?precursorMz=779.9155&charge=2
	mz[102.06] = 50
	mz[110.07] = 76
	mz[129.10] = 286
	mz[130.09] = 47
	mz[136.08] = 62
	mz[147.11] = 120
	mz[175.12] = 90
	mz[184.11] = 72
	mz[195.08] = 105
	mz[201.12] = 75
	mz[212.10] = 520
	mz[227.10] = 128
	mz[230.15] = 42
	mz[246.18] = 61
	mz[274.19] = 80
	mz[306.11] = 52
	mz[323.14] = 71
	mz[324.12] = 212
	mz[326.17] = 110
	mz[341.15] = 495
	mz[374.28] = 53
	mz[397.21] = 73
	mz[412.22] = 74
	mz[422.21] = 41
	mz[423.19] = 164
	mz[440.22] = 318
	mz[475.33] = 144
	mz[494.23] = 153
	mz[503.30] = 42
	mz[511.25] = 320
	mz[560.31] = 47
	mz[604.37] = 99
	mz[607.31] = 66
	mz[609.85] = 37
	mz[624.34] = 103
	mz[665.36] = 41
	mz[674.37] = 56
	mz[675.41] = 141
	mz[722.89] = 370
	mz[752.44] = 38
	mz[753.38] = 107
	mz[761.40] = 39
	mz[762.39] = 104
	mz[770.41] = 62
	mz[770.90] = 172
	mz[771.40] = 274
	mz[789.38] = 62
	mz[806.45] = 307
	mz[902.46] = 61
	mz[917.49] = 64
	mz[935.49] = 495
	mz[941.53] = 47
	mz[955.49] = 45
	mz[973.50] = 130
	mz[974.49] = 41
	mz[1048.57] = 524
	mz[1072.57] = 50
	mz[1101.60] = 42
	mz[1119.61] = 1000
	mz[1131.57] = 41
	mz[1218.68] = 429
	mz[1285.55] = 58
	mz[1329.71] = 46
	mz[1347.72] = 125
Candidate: NPEVALEMAETKVK
Reliability: firm, 99%
Modifications: none
Calculated mass: 1557.8072 Da
Matched intensity: 86%
Bonds covered: 13 of 13
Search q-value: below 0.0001
Measured neutral mass: 1557.816 Da
Order not fixed by the main ion series: none
Annotated peaks: 147.11 -> y1 +K; 246.18 -> y2 +V; 374.28 -> y3 +K; 475.33 -> y4 +T; 604.37 -> y5 +E; 675.41 -> y6 +A; 806.45 -> y7 +M; 935.49 -> y8 +E; 1048.57 -> y9 +L; 1119.61 -> y10 +A; 560.31 -> y10^2; 1218.68 -> y11 +V; 609.85 -> y11^2; 1347.72 -> y12 +E; 674.37 -> y12^2; 722.89 -> y13^2 +P; 212.10 -> b2 +NP; 341.15 -> b3 +E; 440.22 -> b4 +V; 511.25 -> b5 +A; 624.34 -> b6 +L; 753.38 -> b7 +E; 129.10 -> y1-H2O; 130.09 -> y1-NH3; 917.49 -> y8-H2O; 1101.60 -> y10-H2O; 1329.71 -> y12-H2O; 665.36 -> y12-H2O^2; 195.08 -> b2-NH3; 323.14 -> b3-H2O; 324.12 -> b3-NH3; 422.21 -> b4-H2O; 423.19 -> b4-NH3; 494.23 -> b5-NH3; 607.31 -> b6-NH3; 184.11 -> a2; 770.90 -> precursor-H2O^2; 771.40 -> precursor-NH3^2; 227.10 -> internal PE; 230.15 -> internal TK; 326.17 -> internal PEV; 397.21 -> internal PEVA; 102.06 -> imm(E)

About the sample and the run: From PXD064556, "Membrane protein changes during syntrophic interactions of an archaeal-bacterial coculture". The study's record names Nitratidesulfovibrio vulgaris str. Hildenborough and Methanococcus maripaludis S2. Sample details: material: whole cells; medium: CCMA medium, anaerobic, 37 °C; time: stationary phase. Digestion protease: trypsin. The spectra come from Orbitrap Exploris 480, and fragmentation was by HCD.